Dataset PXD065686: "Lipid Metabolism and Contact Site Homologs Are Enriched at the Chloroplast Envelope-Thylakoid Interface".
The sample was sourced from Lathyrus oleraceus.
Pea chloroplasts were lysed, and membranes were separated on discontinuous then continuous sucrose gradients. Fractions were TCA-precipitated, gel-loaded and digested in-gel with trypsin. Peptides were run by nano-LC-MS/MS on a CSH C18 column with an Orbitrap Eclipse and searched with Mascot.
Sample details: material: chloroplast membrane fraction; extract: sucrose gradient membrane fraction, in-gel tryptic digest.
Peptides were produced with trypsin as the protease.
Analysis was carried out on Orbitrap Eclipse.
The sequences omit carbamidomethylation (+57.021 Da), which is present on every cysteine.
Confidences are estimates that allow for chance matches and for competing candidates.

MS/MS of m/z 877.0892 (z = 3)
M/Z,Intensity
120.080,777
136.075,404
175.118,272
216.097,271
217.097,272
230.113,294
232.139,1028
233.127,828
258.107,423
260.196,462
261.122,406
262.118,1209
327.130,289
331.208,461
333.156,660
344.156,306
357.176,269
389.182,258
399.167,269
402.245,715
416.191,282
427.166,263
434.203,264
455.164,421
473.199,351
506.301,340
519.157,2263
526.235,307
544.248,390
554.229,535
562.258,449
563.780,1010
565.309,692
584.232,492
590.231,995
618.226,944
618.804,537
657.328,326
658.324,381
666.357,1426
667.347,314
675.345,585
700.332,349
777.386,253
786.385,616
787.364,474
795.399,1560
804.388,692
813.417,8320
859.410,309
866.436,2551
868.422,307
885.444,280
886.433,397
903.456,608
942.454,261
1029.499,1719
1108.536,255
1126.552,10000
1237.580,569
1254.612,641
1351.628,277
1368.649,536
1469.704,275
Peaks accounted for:
* 175.118 = y1+
* 232.139 = y2+
* 331.208 = y3+
* 402.245 = y4+
* 565.309 = y5+
* 666.357 = y6+
* 795.399 = y7+
* 866.436 = y8+
* 1029.499 = y9+
* 1126.552 = y10+
* 563.780 = y10++
* 1254.612 = y11+
* 1368.649 = y12+
* 1469.704 = y13+
* 262.118 = b2+
* 333.156 = b3+
* 434.203 = b4+
* 562.258 = b5+
* 675.345 = b6+
* 804.388 = b7+
* 903.456 = b8+
* 777.386 = y7-H2O+
* 1108.536 = y10-H2O+
* 1237.580 = y11-NH3+
* 618.804 = y11-H2O++
* 1351.628 = y12-NH3+
* 416.191 = b4-H2O+
* 544.248 = b5-H2O+
* 658.324 = b6-NH3+
* 787.364 = b7-NH3+
* 885.444 = b8-H2O+
* 886.433 = b8-NH3+
* 216.097 = internal-TN
* 230.113 = internal-TQ
* 233.127 = internal-PY-CO
* 258.107 = internal-QE
* 261.122 = internal-PY
* 344.156 = internal-TNQ
* 357.176 = internal-EVQ
* 389.182 = internal-QPY
* 473.199 = internal-QETN
* 120.080 = imm(F)
* 136.075 = imm(Y)
Peptide candidates:
1) FNATQLEVQETNQPYAETYAVGR [0.99]
Mods: none
Formula: C115H173N31O40
Error: +0.1 ppm
Backbone bonds with an ion: 20 of 22
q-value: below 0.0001
From protein: Large ribosomal subunit protein uL22c (rpl22, P23408)
Organism: Pisum sativum
Measured neutral mass: 2628.246 Da
Order not shown by the fragments: F1-N2, Q9-E10